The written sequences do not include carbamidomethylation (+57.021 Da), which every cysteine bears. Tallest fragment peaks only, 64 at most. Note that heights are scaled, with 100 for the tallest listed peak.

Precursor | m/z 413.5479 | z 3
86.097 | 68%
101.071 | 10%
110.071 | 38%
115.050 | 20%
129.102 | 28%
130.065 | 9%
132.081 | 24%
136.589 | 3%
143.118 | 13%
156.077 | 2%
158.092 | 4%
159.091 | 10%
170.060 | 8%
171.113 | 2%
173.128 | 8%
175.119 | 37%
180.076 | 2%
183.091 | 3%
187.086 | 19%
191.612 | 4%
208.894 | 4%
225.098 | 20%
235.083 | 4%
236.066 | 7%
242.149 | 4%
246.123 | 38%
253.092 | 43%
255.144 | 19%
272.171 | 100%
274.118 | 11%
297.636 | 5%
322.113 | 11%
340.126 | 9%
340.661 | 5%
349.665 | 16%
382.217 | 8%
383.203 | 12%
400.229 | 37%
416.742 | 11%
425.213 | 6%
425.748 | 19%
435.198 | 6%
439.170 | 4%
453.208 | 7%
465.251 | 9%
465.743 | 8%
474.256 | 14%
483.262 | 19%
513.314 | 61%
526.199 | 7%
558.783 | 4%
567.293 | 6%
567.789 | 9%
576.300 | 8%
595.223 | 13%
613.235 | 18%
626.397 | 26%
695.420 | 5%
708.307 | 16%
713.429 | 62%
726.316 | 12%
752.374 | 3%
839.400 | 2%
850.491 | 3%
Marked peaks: 86.097: Imm-L/I, 101.071: Imm-Q, 110.071: Imm-H, 136.589: y2^2+, 158.092: y1-NH3, 159.091: Imm-W, 175.119: y1, 225.098: int HS, 242.149: int IQ, 246.123: a2, 253.092: int DH, 255.144: y2-NH3, 272.171: y2, 274.118: b2, 322.113: int DHS-H2O, 340.126: int DHS, 382.217: y3-H2O, 383.203: y3-NH3, 400.229: y3, 416.742: y7-H2O^2+, 425.748: y7^2+, 439.170: int WDH, 453.208: int DHSI, 474.256: y8-H2O^2+, 483.262: y8^2+, 513.314: y4, 526.199: b4, 567.293: y9-H2O^2+, 567.789: y9-NH3^2+, 576.300: y9^2+, 595.223: b5-H2O, 613.235: b5, 626.397: y5, 695.420: y6-H2O, 708.307: b6-H2O, 713.429: y6, 726.316: b6, 839.400: b7, 850.491: y7
Peptide call: SWDHSIIQPR
ID confidence: likely
Alternative assignments: SWDHSILQPR, long shot
The I/L forms fit the peaks equally well.
Observed mass: 1237.622 Da

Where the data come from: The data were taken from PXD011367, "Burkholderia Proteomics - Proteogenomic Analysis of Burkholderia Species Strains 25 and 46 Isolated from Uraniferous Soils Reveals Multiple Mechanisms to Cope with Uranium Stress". The sample material stems from Burkholderia sp. H5.7(2011). The proteins underwent trypsin digestion. These spectra were measured on Q Exactive.